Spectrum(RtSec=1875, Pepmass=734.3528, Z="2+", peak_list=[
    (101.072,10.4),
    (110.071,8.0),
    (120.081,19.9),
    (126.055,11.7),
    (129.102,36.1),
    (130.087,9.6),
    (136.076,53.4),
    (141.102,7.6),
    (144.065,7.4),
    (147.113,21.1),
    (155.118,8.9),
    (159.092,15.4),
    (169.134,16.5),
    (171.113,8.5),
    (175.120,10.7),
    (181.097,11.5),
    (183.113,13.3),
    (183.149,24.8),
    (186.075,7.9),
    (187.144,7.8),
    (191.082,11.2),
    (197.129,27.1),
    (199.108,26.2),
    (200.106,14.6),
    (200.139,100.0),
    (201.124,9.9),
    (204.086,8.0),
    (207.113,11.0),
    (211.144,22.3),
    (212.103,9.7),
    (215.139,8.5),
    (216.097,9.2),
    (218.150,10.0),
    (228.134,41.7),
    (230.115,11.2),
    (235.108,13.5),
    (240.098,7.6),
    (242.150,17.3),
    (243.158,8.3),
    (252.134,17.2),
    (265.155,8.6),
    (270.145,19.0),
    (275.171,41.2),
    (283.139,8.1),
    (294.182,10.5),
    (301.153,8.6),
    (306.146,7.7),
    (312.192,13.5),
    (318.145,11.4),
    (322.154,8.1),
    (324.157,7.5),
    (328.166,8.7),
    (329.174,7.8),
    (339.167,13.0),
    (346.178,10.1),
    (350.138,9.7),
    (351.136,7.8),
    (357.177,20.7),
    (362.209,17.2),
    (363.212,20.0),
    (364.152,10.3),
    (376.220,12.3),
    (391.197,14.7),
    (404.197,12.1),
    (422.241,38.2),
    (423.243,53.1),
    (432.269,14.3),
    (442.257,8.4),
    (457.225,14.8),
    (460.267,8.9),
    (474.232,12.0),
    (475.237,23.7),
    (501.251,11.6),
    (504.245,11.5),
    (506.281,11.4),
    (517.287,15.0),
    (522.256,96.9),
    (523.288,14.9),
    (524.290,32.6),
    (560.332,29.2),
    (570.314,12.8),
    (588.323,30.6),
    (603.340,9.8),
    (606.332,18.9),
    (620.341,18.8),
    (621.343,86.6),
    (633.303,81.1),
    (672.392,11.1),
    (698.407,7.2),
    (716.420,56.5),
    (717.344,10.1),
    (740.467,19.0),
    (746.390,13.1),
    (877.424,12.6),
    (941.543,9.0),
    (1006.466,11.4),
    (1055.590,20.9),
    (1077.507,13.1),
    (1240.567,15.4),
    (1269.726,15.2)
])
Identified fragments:
101.072,immonium Q
129.102,y1-H2O
130.087,y1-NH3
136.076,immonium Y
147.113,y1
200.139,a2
228.134,b2
275.171,y2
364.152,internal YAE
376.220,y3
391.197,b3
633.303,y5
746.390,y6
877.424,y7
1006.466,y8
1077.507,y9
1240.567,y10
Top hit: NIYAEMLPC[Carbamidomethyl]TQK
Reliability: 99%
Elemental formula: C63H102N16O20S2 | Calculated mass: 1466.6898 Da | Intensity explained: 27% | Cleavages seen: 9 of 11 | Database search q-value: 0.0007 | Protein: GMP synthase [glutamine-hydrolyzing] (GUA1, P38625) | Organism: Saccharomyces cerevisiae | Measured neutral mass: 1466.691 Da | Peptide ends: one end was not made by the enzyme | Order taken from the database: N1-I2, P8-C9

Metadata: Species sampled: Saccharomyces cerevisiae. The sample: material: affinity-purified protein complexes from cell lysate; medium: YPD rich medium; time: grown to OD600 1.0; extract: anti-FLAG or IgG bead affinity purification, on-bead trypsin digest. The proteins had been digested by trypsin. Instrument: Q Exactive HF; fragmentation: HCD.